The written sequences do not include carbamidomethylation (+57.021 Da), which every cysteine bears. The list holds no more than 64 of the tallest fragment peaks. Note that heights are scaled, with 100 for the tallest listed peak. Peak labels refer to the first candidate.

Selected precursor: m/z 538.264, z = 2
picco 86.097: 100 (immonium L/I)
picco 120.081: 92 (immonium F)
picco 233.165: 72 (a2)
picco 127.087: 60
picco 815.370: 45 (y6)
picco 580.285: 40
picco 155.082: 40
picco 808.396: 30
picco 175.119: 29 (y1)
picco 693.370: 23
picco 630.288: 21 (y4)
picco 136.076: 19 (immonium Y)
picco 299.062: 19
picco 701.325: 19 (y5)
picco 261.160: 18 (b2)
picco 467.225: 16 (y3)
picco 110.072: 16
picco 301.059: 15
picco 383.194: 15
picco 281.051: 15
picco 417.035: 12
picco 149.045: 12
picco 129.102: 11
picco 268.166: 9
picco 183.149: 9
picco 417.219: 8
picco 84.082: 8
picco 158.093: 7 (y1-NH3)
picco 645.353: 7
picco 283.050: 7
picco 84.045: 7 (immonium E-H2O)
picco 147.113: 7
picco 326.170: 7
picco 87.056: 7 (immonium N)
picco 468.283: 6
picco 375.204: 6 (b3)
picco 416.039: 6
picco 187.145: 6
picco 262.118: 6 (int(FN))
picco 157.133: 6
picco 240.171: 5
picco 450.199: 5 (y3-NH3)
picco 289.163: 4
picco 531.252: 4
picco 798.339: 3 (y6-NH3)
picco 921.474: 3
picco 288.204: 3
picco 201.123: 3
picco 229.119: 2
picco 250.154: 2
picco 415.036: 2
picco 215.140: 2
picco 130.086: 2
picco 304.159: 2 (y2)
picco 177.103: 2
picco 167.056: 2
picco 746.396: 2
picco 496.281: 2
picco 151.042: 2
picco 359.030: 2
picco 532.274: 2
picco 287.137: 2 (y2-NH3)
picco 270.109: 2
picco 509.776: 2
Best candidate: LFNAYYER (prob. 0.50) or IFNAYYER (prob. 0.50)
Precursor neutral mass: 1074.513 Da
Further peaks fit a co-eluting peptide: GPLDIYQNR (2+), giving 155.082 (b2) | 268.166 (b3) | 289.163 (y2) | 383.194 (b4) | 417.219 (y3) | 580.285 (y4) | 693.370 (y5) | 808.396 (y6) | 921.474 (y7)

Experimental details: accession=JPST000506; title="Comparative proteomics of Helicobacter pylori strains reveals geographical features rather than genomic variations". Experimental condition: organism: Helicobacter pylori. For digestion, trypsin was used.